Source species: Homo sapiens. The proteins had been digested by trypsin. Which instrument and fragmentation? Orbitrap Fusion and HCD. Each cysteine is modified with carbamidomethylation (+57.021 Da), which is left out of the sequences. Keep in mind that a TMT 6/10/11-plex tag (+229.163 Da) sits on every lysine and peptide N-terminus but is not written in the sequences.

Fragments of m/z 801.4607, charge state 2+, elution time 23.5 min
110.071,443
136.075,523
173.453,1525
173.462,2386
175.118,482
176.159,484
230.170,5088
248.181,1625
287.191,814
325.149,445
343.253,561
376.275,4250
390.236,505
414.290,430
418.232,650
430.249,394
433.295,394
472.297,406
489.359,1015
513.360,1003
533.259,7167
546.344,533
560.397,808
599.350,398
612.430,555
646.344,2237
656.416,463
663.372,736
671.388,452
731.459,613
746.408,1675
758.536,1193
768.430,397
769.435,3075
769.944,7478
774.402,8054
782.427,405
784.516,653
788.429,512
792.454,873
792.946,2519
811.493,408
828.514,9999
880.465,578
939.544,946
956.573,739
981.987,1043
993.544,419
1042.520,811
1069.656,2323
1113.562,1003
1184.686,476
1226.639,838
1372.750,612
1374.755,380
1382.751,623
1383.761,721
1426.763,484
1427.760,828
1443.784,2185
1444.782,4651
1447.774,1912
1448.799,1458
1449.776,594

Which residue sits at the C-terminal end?
Lysine, written K.

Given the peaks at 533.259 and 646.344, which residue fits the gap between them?
A difference of 113.085 is observed; it matches leucine or isoleucine (L/I), residue mass 113.084.

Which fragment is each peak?
| m/z | ion |
|---|---|
| 230.170 | tag ion |
| 287.191 | b1 |
| 376.275 | y1 |
| 390.236 | a2 |
| 418.232 | b2 |
| 489.359 | y2 |
| 533.259 | b3 |
| 560.397 | y3 |
| 646.344 | b4 |
| 731.459 | y5 |
| 746.408 | a5 |
| 774.402 | b5 |
| 792.454 | precursor-H2O++ |
| 792.946 | precursor-NH3++ |
| 811.493 | y6-NH3 |
| 828.514 | y6 |
| 939.544 | y7-NH3 |
| 956.573 | y7 |
| 1042.520 | b8 |
| 1069.656 | y8 |
| 1113.562 | b9 |
| 1184.686 | y9 |
| 1226.639 | b10 |

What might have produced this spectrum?
GMDLQPGNALK
Confidence: 0.99

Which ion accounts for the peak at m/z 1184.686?
mz=1184.686; ion=y9; description=the last 9 residues (DLQPGNALK), charge 1+

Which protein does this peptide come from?
Leucine-rich repeat-containing protein 47 (LRRC47, Q8N1G4), residues 343 to 353.

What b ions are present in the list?
b1, b2, b3, b4, b5, b8, b9 and b10.

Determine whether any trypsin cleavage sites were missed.
Missed sites: 0.